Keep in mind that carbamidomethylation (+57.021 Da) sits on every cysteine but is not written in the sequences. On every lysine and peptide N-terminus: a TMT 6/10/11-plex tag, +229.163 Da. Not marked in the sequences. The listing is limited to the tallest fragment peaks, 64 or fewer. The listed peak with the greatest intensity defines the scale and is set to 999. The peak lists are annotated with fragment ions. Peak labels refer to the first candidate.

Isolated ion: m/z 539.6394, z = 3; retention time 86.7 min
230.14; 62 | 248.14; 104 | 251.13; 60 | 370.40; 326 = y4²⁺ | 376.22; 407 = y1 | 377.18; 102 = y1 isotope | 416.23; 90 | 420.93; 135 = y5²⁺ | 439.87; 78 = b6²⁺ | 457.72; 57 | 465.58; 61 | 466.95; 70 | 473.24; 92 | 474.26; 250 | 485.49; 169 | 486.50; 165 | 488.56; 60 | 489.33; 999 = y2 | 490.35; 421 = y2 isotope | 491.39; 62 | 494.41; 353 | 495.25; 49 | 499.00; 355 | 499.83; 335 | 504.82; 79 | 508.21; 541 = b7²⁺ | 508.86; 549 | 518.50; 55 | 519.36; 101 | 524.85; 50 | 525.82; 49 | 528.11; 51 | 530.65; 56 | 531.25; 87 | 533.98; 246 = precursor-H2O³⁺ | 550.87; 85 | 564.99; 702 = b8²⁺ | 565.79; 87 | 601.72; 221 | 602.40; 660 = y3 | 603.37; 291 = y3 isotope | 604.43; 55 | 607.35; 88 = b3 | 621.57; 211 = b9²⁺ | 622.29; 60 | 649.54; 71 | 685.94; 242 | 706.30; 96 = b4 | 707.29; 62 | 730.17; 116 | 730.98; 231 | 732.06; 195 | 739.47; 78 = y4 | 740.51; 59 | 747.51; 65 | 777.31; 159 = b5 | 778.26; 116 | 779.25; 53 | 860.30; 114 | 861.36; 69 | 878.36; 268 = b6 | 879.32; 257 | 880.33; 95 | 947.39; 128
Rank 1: CGCVATHLLK (confident, 99%)
Mass error: +1.2 ppm
Matched intensity: 50%
Backbone bonds with an ion: 7 of 9
From protein: Titin (Ttn, A2ASS6)
Organism: Mus musculus
Residues whose order the peaks leave open: C1-C3

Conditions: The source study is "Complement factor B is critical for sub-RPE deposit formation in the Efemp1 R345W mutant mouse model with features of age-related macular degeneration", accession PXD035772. Species of origin: Mus musculus. The study tests whether alternative complement pathway factor B (Cfb) is needed for sub-RPE deposit formation in Efemp1 R345W knock-in mice, a model with features of age-related macular degeneration. Eye proteomes from aged mice of different genotypes were compared by TMT11 multiplexed quantitative proteomics. All runs are fractions of one pooled labelled sample. The digesting enzyme was trypsin. Instrument and fragmentation method: Orbitrap Fusion Lumos, CID. Low-resolution MS/MS; allow 0.5 m/z on fragment masses.